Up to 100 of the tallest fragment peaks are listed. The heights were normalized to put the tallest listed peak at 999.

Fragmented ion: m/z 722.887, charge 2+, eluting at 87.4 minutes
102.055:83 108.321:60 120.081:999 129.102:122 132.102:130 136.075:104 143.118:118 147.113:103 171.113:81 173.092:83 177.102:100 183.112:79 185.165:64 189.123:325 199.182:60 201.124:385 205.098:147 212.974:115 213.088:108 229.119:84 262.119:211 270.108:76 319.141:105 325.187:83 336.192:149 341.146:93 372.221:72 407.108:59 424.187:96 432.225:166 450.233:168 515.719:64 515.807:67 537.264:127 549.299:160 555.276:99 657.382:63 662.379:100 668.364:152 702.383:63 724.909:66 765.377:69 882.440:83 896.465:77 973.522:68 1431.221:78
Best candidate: DIPDGATILVGGFGL (secure, 99%)
Modifications: none
Formula: C66H105N15O21
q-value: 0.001
Protein match: Succinyl-CoA:3-ketoacid-coenzyme A transferase (OXCT1, A0A3Q1LIX4)
Position in protein: 52-66
Observed mass: 1443.759 Da
Order not fixed by the main ion series: D1-I2, P3-I8
Fragment ions: 132.102 -> y1, 189.123 -> y2, 336.192 -> y3, 450.233 -> y5, 549.299 -> y6, 662.379 -> y7, 229.119 -> b2, 896.465 -> b9, 171.113 -> y2-H2O, 765.377 -> b8-H2O, 201.124 -> a2, 173.092 -> int AT, 177.102 -> int GF-CO, 205.098 -> int GF, 213.088 -> int PD, 262.119 -> int GGF, 270.108 -> int PDG, 319.141 -> int GGFG, 341.146 -> int PDGA, 555.276 -> int PDGATI, 120.081 -> imm. F

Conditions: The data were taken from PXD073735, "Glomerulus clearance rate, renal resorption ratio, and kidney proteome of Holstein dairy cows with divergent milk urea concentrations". Sample organism: Bos taurus. The sample: strain: German Holstein; material: kidney cortex and medulla; medium: total mixed ration, 15% crude protein. enzyme=trypsin. Data were collected on Q Exactive HF.